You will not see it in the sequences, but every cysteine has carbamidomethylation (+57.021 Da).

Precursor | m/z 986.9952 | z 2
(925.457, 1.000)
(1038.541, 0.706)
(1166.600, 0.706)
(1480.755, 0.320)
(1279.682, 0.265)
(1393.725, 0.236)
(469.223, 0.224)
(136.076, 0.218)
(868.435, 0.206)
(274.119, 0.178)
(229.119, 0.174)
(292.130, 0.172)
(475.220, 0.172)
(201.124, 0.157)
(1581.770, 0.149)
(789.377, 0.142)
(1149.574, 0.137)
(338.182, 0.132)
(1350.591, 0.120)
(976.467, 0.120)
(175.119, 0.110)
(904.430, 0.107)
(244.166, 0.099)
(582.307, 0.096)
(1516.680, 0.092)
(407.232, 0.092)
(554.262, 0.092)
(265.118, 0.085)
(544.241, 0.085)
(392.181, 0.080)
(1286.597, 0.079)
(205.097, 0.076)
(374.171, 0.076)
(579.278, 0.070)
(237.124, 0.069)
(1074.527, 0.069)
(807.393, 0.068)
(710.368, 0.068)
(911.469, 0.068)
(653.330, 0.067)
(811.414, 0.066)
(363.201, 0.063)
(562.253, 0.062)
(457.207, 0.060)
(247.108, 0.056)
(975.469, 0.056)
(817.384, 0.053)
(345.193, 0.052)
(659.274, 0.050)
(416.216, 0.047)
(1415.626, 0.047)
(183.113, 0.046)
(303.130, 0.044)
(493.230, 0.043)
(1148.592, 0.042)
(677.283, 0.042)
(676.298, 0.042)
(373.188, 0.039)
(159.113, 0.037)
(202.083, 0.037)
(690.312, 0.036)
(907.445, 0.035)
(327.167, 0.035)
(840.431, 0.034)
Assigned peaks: 175.119: y1; 338.182: y2; 469.223: y3; 582.307: y4; 710.368: y5; 811.414: y6; 868.435: y7; 925.457: y8; 1038.541: y9; 1166.600: y10; 1279.682: y11; 1393.725: y12; 1480.755: y13; 229.119: b2; 392.181: b3; 493.230: b4; 807.393: b7; 907.445: y8-H2O; 1148.592: y10-H2O; 1149.574: y10-NH3; 374.171: b3-H2O; 475.220: b4-H2O; 562.253: b5-H2O; 676.298: b6-H2O; 677.283: b6-NH3; 789.377: b7-H2O; 201.124: a2; 202.083: internal-SN; 237.124: internal-YT-CO; 247.108: internal-YT-H2O; 265.118: internal-YT; 303.130: internal-TSN; 416.216: internal-TSNL; 136.076: immonium Y
Leading candidate: EVYTSNLQLGGTQIMYR (99%)
Modified residues: none
Mass error: +1.7 ppm
Share of listed intensity explained: 72%
Cleavages seen: 15 of 16
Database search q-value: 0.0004
Organism: Sordaria macrospora

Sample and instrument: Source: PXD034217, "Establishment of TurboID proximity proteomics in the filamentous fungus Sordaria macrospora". The sample was prepared from Sordaria macrospora. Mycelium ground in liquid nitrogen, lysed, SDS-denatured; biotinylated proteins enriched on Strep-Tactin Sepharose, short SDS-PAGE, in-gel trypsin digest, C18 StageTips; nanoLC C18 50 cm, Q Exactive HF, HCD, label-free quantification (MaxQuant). Sample conditions: material: mycelium; medium: Sordaria Westergaard's medium with 50 nM biotin and 40 mg/L arginine; time: 4 days growth; treatment: biotin boost 10 µM, 30 min; extract: biotin affinity purification (Strep-Tactin). Enzymatic digestion was performed using trypsin. Acquisition instrument: Q Exactive HF. Charge deconvolution was applied to those fragments whose charge was readable.